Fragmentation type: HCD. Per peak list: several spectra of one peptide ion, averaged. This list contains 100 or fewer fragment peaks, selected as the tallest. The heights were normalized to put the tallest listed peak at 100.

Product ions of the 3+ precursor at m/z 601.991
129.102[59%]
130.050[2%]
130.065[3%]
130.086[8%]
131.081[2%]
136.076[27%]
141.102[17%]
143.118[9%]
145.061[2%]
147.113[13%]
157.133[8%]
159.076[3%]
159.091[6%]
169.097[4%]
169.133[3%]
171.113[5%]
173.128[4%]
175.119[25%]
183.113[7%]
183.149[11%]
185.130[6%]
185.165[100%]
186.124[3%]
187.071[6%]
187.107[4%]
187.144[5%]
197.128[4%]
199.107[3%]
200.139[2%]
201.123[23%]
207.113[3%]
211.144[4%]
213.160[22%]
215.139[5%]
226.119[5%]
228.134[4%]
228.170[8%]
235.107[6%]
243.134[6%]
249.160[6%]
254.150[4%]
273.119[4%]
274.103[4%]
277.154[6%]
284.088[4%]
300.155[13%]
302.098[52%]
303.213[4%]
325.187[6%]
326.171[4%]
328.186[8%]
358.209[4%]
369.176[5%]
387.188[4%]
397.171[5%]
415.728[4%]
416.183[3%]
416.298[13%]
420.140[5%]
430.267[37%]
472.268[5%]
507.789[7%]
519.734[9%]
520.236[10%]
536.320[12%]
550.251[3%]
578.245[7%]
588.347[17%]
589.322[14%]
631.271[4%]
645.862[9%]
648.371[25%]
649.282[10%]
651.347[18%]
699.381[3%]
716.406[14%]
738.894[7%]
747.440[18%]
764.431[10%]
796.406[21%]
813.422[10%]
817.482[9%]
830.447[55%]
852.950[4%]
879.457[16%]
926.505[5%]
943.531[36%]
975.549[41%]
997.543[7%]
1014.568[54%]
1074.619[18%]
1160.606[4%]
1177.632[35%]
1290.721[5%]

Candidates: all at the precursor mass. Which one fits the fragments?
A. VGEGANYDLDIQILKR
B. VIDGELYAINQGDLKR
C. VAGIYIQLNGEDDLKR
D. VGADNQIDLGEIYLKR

(B)

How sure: very high
Peaks accounted for: Y immonium at 136.076, internal AI-CO at 157.133, internal GE-CO at 159.076, y1 at 175.119, internal AI at 185.130, a2 at 185.165, internal GE at 187.071, y3-NH3++ at 200.139, internal YA-CO at 207.113, b2 at 213.160, internal EL-CO at 215.139, internal IN at 228.134, internal YA at 235.107, internal EL at 243.134, internal LY-CO at 249.160, internal LY at 277.154, internal DGE-H2O at 284.088, internal GEL at 300.155, internal DGE at 302.098, y2 at 303.213, b3 at 328.186, y7++ at 415.728, y3 at 416.298, y8++ at 472.268, y9++ at 507.789, y5 at 588.347, y10++ at 589.322, y11++ at 645.862, y6-NH3 at 699.381, y6 at 716.406, y13++ at 738.894, y14++ at 796.406, y7-NH3 at 813.422, y7 at 830.447, y15++ at 852.950, y8-NH3 at 926.505, y8 at 943.531, y9-NH3 at 997.543, y9 at 1014.568, y10-NH3 at 1160.606, y10 at 1177.632, y11 at 1290.721